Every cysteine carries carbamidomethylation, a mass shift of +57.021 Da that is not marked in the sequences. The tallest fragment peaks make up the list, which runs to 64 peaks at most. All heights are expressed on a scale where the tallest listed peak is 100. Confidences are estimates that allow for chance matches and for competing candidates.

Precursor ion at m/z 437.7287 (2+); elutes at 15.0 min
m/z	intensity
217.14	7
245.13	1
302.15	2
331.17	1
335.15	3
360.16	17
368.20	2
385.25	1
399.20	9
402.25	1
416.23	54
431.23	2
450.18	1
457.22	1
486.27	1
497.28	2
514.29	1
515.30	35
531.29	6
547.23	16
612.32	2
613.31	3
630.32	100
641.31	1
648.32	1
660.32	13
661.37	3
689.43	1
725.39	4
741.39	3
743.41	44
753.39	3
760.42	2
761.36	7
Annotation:
  416.23 y4
  515.30 y5
  630.32 y6
  743.41 y7
  245.13 b2
  360.16 b3
  302.15 y3-NH3
  399.20 y4-NH3
  497.28 y5-H2O
  612.32 y6-H2O
  725.39 y7-H2O
  217.14 a2
Hits:
#1 MLDVPSGR (prob. 0.99)
PTMs: none
Elemental formula: C36H63N11O12S
Mass error: +5.7 ppm
Measured neutral mass: 873.443 Da
Stretches of unproven order: P5-R8

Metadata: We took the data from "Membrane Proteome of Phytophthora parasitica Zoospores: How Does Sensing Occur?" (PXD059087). Source species: Phytophthora nicotianae. Conditions of this sample: material: zoospore flagella membrane fraction; time: zoospore stage; medium: V8 liquid medium, then 2% water agar for 7 days, zoospores released in water; extract: membrane-enriched (Mem-PER), SDS-PAGE gel band in-gel tryptic digest. Proteins were digested with trypsin. Run on timsTOF Pro.